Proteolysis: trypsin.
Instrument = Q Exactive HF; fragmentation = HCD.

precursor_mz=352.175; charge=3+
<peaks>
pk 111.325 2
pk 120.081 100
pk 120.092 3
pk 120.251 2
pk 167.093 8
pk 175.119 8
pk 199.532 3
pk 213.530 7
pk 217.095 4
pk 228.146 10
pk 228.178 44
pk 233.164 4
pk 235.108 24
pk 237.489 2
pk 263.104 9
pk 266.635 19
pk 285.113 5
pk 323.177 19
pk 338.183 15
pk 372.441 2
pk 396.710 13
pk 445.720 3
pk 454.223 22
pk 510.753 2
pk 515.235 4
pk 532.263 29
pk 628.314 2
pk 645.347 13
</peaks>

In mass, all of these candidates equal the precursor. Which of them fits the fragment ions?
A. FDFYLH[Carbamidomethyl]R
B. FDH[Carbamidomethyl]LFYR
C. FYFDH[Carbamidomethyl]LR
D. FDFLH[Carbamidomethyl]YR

Best fit: D
Matched b and y fragment ions: 6 for A, 5 for B, 2 for C and 9 for D.

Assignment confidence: 90%
Identified fragments:
120.081: Imm-F
175.119: y1
235.108: a2
263.104: b2
266.635: y3(2+)
323.177: y4(2+)
338.183: y2
396.710: y5(2+)
454.223: y6(2+)
515.235: y3-NH3
532.263: y3
645.347: y4